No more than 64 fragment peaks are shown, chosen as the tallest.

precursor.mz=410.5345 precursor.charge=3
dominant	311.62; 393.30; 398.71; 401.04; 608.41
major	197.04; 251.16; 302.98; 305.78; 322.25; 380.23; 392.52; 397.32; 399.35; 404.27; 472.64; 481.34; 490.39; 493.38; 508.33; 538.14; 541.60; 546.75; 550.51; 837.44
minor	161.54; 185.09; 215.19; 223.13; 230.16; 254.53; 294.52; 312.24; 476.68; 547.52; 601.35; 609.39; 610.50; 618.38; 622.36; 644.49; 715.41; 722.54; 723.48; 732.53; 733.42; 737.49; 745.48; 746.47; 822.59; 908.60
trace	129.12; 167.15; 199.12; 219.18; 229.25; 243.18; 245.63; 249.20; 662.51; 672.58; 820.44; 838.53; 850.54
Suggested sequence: HLEIDNDAHR[+10.0083], very strong, 99%
Modified residues: a heavy SILAC label on R10
Theoretical neutral mass: 1228.5824 Da
Precursor mass error: -0.6 ppm
Matched intensity: 44%
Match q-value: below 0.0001
Residues the ladder does not order: none
Marked peaks:
| m/z | ion |
|---|---|
| 167.15 | y(1)-H2O |
| 185.09 | y(1) |
| 223.13 | a(2) |
| 251.16 | b(2) |
| 311.62 | y(5) 2+ |
| 322.25 | y(2) |
| 380.23 | b(3) |
| 393.30 | y(3) |
| 490.39 | y(8) 2+ |
| 493.38 | b(4) |
| 508.33 | y(4) |
| 546.75 | y(9) 2+ |
| 608.41 | b(5) |
| 609.39 | b(5) M+1 |
| 622.36 | y(5) |
| 722.54 | b(6) |
| 723.48 | b(6) M+1 |
| 737.49 | y(6) |
| 820.44 | b(7)-NH3 |
| 837.44 | b(7) |
| 838.53 | b(7) M+1 |
| 850.54 | y(7) |
| 908.60 | b(8) |

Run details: Taxon: Staphylococcus aureus subsp. aureus str. Newman. Sample details: strain: Newman; material: cells; medium: chemically defined medium without methionine; treatment: methionine addition after methionine deprivation; dose: 10 mM methionine. Digestion: trypsin. Fragment tolerance: 0.5 m/z.